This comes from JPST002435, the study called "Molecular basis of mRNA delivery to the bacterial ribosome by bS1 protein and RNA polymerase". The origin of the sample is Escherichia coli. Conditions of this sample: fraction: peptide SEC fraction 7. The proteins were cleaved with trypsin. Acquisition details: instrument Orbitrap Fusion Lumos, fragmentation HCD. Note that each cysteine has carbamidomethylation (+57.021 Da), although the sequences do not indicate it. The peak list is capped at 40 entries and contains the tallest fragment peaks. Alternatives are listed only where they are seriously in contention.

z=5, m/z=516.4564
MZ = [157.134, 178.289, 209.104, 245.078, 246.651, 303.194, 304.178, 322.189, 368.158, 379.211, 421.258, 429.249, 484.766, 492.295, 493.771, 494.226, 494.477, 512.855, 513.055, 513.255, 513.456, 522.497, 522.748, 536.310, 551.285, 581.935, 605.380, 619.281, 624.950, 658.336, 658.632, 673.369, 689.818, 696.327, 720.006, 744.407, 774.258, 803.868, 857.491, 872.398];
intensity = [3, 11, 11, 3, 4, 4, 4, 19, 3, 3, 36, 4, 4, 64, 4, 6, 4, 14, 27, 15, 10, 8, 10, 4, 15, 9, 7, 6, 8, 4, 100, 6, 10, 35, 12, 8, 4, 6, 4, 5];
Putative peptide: HAIVAITEHMCDVDELAHFIEK
Confidence: 0.99
Next best: none close
Modifications: only the fixed ones; Precursor error: +3.9 ppm; Matched intensity: 89%; Protein match: ATP-dependent 6-phosphofructokinase isozyme 1 (pfkA, P0A797); Position in protein: 216-237; Species: Escherichia coli; Neutral mass: 2577.246 Da; Residues the ladder does not order: H1-A2, M10-C11, F19-K22
Peak labels: 536.310 = y(4) | 673.369 = y(5) | 744.407 = y(6) | 857.491 = y(7) | 429.249 = y(7) 2+ | 493.771 = y(8) 2+ | 551.285 = y(9) 2+ | 658.336 = y(11) 2+ | 803.868 = y(13) 2+ | 872.398 = y(14) 2+ | 581.935 = y(14) 3+ | 624.950 = y(15) 3+ | 658.632 = y(16) 3+ | 696.327 = y(17) 3+ | 720.006 = y(18) 3+ | 209.104 = b(2) | 322.189 = b(3) | 421.258 = b(4) | 492.295 = b(5) | 246.651 = b(5) 2+ | 605.380 = b(6) | 303.194 = b(6) 2+ | 689.818 = b(12) 2+ | 484.766 = y(8)-H2O 2+ | 304.178 = b(3)-H2O | 512.855 = precursor-H2O 5+ | 513.055 = precursor-NH3 5+ | 245.078 = DE internal | 368.158 = TEH internal | 513.255 = precursor-NH3 5+ M+1 | 513.456 = precursor-NH3 5+ M+2